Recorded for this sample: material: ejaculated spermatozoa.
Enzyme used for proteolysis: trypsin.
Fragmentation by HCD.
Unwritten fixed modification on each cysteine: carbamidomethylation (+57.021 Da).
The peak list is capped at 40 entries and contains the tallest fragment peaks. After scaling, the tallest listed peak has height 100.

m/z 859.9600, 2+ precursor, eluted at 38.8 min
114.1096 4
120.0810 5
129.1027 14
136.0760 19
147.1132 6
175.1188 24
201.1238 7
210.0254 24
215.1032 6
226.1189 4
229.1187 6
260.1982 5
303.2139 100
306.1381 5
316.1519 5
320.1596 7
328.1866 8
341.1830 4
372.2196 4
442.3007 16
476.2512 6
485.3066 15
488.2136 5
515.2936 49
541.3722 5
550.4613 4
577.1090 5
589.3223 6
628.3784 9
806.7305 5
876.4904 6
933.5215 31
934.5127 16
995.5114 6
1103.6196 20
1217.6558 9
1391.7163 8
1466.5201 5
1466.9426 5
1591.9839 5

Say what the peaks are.
- 175.1188: y1 +R
- 303.2139: y2 +K
- 515.2936: y4 +PD
- 628.3784: y5 +I
- 876.4904: y7 +TF
- 933.5215: y8 +G
- 1103.6196: y10 +GL
- 1217.6558: y11 +N
- 1391.7163: y13 +SS
- 215.1032: b2 +VD
- 328.1866: b3 +I
- 201.1238: int. IS
- 229.1187: int. DI
- 316.1519: int. DIS
- 341.1830: int. PDK
- 120.0810: F immonium

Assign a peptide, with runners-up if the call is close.
VDISSNGLGTFIPDKR (0.99)